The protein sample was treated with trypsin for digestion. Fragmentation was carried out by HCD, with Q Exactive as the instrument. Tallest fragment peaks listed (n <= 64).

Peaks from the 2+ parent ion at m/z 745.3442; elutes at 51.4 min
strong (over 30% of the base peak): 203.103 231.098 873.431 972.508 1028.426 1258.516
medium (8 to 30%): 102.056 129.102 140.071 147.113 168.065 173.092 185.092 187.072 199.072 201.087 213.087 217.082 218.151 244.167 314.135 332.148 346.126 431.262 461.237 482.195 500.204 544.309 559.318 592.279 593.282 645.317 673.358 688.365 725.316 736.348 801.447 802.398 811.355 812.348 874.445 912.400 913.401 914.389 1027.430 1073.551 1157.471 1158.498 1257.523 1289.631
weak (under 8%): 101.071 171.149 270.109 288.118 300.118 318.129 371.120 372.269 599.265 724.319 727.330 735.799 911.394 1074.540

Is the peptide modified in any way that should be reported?
Nope.

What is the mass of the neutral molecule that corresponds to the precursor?
1488.674 Da, from (m/z − 1.00728) × 2.

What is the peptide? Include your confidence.
ESDGEGNIEQGGGLK
Confidence in the match: 99%

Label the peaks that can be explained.
101.071	immonium Q
102.056	a1
129.102	y1-H2O
147.113	y1
199.072	b2-H2O
217.082	b2
371.120	b4-H2O
431.262	y5
559.318	y6
688.365	y7
801.447	y8
972.508	y10
Likely co-fragmented peptide: TETEDTSMMNEAK (2+), giving y2 218.151, b2 231.098, b3 332.148, y4 461.237, y5 592.279, y8 911.394